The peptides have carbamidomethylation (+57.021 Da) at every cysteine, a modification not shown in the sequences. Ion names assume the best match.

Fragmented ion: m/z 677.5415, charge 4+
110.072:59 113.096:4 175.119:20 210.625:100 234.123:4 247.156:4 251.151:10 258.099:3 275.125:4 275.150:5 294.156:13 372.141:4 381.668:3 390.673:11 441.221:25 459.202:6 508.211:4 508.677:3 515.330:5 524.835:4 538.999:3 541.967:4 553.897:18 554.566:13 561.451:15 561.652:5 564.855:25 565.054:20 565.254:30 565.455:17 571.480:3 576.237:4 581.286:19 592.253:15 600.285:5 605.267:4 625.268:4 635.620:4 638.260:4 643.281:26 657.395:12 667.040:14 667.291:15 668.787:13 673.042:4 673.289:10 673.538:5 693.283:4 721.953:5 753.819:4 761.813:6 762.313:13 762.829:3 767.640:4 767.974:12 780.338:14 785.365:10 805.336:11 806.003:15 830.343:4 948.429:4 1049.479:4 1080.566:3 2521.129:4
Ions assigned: 110.072 is H immonium, 643.281 is y5, 441.221 is y3, 175.119 is y1, 553.897 is y13³⁺, 592.253 is y9²⁺, 780.338 is y6, 294.156 is b2, 390.673 is y6²⁺, 805.336 is y19³⁺, 251.151 is int(HI), 673.289 is precursor-NH3⁴⁺, 459.202 is y7²⁺, 761.813 is y12²⁺, 721.953 is y17³⁺, 673.538 is precursor-NH3⁴⁺ 13C, 275.125 is int(HH), 767.640 is y18³⁺, 508.211 is y12³⁺, 830.343 is y13²⁺, 673.042 is precursor-H2O⁴⁺, 625.268 is y5-H2O, 693.283 is y11²⁺, 753.819 is b12-H2O²⁺, 381.668 is y6-H2O²⁺, 762.829 is b12²⁺
Ranked matches:
- [Carbamyl]-IHIHHDHDHHSDHEHHSDHER | 0.99
Formula: C111H151N45O37
Intensity explained: 41%
Source protein: Zinc transporter ZIP6 (SLC39A6, Q13433)
Location: 90-110
Neutral mass: 2706.137 Da

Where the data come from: The sample analysed here came from Homo sapiens. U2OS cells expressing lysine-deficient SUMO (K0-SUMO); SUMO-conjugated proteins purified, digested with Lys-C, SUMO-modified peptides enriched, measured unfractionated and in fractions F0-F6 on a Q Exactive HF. Experimental condition: strain: U2OS; material: cells; extract: SUMO-modified peptides enriched; method: Q Exactive HF, fractionated; fraction: fraction 1. Acquired with HCD fragmentation.